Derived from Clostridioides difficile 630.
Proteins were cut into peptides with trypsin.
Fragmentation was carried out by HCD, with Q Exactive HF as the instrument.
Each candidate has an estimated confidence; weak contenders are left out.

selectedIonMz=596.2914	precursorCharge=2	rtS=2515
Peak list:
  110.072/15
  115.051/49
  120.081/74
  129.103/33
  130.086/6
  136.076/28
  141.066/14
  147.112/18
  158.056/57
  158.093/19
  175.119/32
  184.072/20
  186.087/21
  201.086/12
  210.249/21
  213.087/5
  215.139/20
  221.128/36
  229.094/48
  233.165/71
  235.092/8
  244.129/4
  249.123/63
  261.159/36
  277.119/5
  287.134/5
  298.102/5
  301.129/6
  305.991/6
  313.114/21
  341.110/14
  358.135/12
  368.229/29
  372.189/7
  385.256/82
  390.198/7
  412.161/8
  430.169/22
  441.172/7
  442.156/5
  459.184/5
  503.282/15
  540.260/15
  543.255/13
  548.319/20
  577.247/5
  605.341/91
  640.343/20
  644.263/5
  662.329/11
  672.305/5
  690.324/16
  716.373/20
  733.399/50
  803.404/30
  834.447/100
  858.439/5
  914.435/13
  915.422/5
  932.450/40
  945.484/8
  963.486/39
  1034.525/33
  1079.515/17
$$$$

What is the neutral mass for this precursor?
Neutral mass = 2 × (m/z − 1.00728) = 1190.568 Da.

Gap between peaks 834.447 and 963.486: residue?
With a residue mass of 129.043, glutamate (E) matches the gap of 129.039.

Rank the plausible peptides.
(+43.01)-NAETQGYPIR 90%

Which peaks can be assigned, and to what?
imm Y 136.08, b1 158.06, y1-NH3 158.09, y1 175.12, internal QG 186.09, internal AE 201.09, b2 229.09, internal TQG 287.13, b3-NH3 341.11, b3 358.14, y3-NH3 368.23, y3 385.26, b4-H2O 441.17, b4-NH3 442.16, b4 459.18, y4 548.32, y5 605.34, b6 644.26, y6-NH3 716.37, y6 733.40, y7 834.45, y8-H2O 945.48, y8 963.49, y9 1034.53

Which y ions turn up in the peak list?
y1, y3, y4, y5, y6, y7, y8 and y9.

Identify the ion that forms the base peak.
Identity of m/z 834.447: y7 - the last 7 residues (TQGYPIR), charge 1+.

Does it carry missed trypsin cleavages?
Count: 0.

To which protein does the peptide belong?
Ferredoxin/flavodoxin oxidoreductase,beta subunit (CD630_01170, Q18CK7), residues 150 to 159.